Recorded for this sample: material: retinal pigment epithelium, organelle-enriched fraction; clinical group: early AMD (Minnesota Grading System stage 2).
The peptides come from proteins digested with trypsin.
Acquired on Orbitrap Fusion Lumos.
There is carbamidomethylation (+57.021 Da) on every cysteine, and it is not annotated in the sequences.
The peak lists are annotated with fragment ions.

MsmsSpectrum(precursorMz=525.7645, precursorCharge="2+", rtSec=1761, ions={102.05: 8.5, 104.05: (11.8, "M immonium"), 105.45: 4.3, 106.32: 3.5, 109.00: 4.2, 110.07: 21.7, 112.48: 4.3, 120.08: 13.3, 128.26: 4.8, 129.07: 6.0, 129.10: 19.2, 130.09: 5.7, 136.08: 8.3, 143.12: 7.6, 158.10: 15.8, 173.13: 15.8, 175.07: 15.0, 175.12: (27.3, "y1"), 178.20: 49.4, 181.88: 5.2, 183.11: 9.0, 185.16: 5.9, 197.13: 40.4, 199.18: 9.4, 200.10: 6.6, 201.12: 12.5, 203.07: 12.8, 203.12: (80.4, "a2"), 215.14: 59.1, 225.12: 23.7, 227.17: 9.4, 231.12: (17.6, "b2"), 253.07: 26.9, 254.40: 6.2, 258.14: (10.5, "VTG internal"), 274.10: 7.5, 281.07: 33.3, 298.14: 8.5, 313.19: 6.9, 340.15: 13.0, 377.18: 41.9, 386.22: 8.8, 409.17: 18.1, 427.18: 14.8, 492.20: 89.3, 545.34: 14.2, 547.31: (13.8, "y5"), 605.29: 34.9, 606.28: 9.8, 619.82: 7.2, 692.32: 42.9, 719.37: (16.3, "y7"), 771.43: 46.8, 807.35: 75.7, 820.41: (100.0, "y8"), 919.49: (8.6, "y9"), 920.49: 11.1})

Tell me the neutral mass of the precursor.
1049.514 Da; that is (m/z − 1.00728) times 2.

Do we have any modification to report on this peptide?
The answer is no.

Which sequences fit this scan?
MVTGDTLASR
Posterior probability: 99%